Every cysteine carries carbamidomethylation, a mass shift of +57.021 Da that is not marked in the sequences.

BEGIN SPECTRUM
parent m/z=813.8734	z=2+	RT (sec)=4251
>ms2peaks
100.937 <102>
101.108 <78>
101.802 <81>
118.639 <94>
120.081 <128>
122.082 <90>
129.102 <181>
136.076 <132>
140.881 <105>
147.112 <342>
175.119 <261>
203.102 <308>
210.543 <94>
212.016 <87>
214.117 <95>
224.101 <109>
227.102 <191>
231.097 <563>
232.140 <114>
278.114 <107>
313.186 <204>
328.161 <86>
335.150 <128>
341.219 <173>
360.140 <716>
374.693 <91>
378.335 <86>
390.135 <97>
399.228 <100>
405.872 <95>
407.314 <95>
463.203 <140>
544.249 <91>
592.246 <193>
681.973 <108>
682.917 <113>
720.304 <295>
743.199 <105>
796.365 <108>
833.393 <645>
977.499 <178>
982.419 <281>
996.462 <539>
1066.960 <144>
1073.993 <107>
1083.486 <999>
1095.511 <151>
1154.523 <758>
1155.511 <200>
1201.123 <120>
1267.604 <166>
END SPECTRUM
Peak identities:
- y1, 175.119
- y2, 335.150
- y3, 463.203
- y4, 592.246
- y5, 720.304
- y6, 833.393
- y7, 996.462
- y8, 1083.486
- y9, 1154.523
- y10, 1267.604
- b2, 231.097
- b3, 360.140
- a2, 203.102
- imm. Y, 136.076
Best match: TEELASYLQEQCR
Confidence: very high, 99%
Modified residues: only the fixed ones; Calculated monoisotopic mass: 1625.7355 Da; Mass error: -2.0 ppm; Cleavages seen: 11 of 12; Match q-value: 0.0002; Order taken from the database: T1-E2

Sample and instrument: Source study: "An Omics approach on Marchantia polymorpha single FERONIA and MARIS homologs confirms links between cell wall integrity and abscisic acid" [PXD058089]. Source organism: Marchantia polymorpha. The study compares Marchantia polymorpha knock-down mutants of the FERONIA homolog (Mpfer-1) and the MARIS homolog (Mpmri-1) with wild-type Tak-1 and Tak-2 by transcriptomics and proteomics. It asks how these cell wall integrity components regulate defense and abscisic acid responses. Sample details: run type: fraction series; material: thallus with rhizoids; pooled conditions: Tak-1, Tak-2, Mpfer-1, Mpmri-1; extract: strong cation exchange fractionation; fraction: SCX fraction 6. The sample was digested using trypsin. MS2 spectra: HCD, acquired on Q Exactive Plus.